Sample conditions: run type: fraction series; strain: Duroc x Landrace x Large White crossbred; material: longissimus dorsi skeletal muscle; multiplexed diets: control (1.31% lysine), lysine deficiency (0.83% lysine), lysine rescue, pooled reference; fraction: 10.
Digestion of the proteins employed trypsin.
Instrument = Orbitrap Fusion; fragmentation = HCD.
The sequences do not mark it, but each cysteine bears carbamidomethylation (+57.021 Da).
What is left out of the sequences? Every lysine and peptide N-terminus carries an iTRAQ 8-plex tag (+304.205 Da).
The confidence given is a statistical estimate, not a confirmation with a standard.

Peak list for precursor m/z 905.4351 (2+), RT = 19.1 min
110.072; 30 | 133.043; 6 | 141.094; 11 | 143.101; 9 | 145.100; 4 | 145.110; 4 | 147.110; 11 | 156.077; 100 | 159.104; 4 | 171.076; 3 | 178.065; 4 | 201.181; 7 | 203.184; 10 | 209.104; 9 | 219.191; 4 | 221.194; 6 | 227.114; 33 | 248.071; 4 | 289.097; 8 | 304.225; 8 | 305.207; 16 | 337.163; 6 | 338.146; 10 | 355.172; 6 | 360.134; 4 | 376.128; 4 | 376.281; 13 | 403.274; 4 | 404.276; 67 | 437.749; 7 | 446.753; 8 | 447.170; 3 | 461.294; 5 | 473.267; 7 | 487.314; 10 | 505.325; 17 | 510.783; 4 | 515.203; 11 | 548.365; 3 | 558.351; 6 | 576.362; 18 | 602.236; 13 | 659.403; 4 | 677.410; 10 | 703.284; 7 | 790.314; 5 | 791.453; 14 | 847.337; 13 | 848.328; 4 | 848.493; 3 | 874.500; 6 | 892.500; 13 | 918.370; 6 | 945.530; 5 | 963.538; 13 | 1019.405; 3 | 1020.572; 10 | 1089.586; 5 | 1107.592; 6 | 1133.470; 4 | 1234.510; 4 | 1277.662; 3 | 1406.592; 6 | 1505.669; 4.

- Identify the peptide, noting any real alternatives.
  VTATNTAGSTSCQAH (secure)

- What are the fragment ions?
  imm H: 110.072
imm C(cam): 133.043
y1: 156.077
y2-H2O: 209.104
y2: 227.114
internal SC: 248.071
internal CQ: 289.097
y3-H2O: 337.163
y3-NH3: 338.146
y3: 355.172
internal CQA: 360.134
internal SCQ: 376.128
a1: 376.281
b1: 404.276
b2-H2O: 487.314
b2: 505.325
y4: 515.203
a3: 548.365
b3-H2O: 558.351
b3: 576.362
y5: 602.236
b4-H2O: 659.403
b4: 677.410
y6: 703.284
y7: 790.314
b5: 791.453
y8: 847.337
b6-H2O: 874.500
b6: 892.500
y9: 918.370
b7-H2O: 945.530
b7: 963.538
y10: 1019.405
b8: 1020.572
b9-H2O: 1089.586
b9: 1107.592
y11: 1133.470
y12: 1234.510
b11-H2O: 1277.662
y14: 1406.592

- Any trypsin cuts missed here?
  No missed sites.

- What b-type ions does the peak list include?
  b1, b2, b3, b4, b5, b6, b7, b8 and b9.

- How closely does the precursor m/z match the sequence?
  From the calculated m/z, 905.4388, an error of -4.0 ppm follows.